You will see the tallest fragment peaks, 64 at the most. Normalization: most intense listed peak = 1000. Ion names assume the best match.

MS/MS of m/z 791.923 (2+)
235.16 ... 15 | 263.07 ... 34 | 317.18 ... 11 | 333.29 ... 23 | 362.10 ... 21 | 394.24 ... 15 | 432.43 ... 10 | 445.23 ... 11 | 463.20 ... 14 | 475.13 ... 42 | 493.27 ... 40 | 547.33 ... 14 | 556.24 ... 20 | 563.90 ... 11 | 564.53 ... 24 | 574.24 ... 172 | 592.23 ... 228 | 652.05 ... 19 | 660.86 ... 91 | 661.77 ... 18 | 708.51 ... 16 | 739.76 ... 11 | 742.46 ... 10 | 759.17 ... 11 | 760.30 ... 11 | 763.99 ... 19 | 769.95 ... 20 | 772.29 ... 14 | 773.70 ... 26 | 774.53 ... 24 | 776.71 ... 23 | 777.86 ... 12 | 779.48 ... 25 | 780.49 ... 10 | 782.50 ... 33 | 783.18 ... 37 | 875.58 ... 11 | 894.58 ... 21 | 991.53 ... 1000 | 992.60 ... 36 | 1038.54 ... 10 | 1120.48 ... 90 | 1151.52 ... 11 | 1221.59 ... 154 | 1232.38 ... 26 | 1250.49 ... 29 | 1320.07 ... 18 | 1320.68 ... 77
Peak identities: 333.29 (y3+); 894.58 (y8+); 991.53 (y9+); 1120.48 (y10+); 1221.59 (y11+); 1320.68 (y12+); 660.86 (y12++); 263.07 (b2+); 362.10 (b3+); 592.23 (b5+); 1151.52 (b10+); 1250.49 (b11+); 574.24 (b5-H2O+); 992.60 (y9+ M+1)
Best candidate: YVVTEPGEYLVSVK (confidence 99%)
Modifications: none | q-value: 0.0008 | Neutral mass: 1581.831 Da

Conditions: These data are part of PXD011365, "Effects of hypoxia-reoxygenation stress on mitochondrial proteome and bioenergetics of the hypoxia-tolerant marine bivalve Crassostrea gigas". The sample comes from Magallana gigas. The protease used was trypsin. The experiment used CID for fragmentation. Fragment tolerance: 0.5 m/z.